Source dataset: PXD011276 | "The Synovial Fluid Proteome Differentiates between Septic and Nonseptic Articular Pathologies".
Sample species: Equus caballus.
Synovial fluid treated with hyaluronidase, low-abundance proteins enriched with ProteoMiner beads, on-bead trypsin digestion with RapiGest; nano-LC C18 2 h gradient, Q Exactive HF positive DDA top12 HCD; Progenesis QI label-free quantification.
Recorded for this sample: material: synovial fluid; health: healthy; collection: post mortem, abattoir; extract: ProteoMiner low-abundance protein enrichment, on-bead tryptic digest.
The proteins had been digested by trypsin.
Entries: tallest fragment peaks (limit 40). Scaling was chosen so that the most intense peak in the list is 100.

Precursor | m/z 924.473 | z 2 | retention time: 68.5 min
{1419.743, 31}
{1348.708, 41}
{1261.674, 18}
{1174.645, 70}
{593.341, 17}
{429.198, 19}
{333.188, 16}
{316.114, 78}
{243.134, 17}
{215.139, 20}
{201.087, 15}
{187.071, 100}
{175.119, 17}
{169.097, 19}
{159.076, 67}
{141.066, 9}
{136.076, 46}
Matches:
1) DAELASSPELLEFLGTR (0.99)
Mods: none
Calculated monoisotopic mass: 1846.9313 Da
Bonds covered: 9 of 16
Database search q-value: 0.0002
Protein match: HCLS1-binding protein 3 (HS1BP3, F6Q1Z1)
Residues: 122-138
Protein's organism: Equus caballus
Measured neutral mass: 1846.931 Da
Order not shown by the fragments: D1-A2, P8-E12, F13-L14, G15-T16
Matched peaks: 187.071: b2 | 316.114: b3 | 1174.645: y10 | 159.076: a2 | 1348.708: y12 | 1419.743: y13 | 215.139: internal EL-CO | 429.198: b4 | 1261.674: y11 | 593.341: y5 | 243.134: internal EL | 175.119: y1 | 333.188: y3 | 201.087: internal AE